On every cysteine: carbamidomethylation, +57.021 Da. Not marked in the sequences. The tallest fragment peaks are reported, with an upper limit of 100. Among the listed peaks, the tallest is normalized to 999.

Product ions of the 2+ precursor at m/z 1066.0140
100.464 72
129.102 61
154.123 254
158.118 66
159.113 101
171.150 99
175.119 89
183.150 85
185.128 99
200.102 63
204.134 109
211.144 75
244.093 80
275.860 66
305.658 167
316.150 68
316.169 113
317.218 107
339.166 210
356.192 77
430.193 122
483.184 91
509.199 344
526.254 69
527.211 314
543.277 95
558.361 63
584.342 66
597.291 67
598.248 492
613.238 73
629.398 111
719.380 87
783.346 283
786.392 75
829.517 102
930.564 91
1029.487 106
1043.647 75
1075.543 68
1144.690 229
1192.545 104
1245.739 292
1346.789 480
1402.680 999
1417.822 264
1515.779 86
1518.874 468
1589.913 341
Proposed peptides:
* (pyro)-QSGSTTALPLYFVGLYCDR, 90%
Monoisotopic mass: 2130.0092 Da
Bond coverage: 7 of 18
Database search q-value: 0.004
Source protein: Large ribosomal subunit protein mL44 (Mrpl44, Q9CY73)
Position in protein: 260-278
Organism: Mus musculus
Measured neutral mass: 2130.013 Da
Order not shown by the fragments: Q1-A7, P9-L10, F12-V13, G14-L15, Y16-D18
Interpreted peaks: 175.119 y1, 527.211 b6-H2O, 598.248 b7-H2O, 613.238 y4, 783.346 y6, 1029.487 y8, 1192.545 y9, 1402.680 y11, 1515.779 y12

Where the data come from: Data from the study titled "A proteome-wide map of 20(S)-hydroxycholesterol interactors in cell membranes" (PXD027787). Organism(s): Mus musculus. Sample details: strain: NIH3T3; material: cell lysate; extract: biotinylated 20(S)-hydroxycholesterol probe pulldown. For digestion, trypsin was used. Peptides were fragmented with HCD.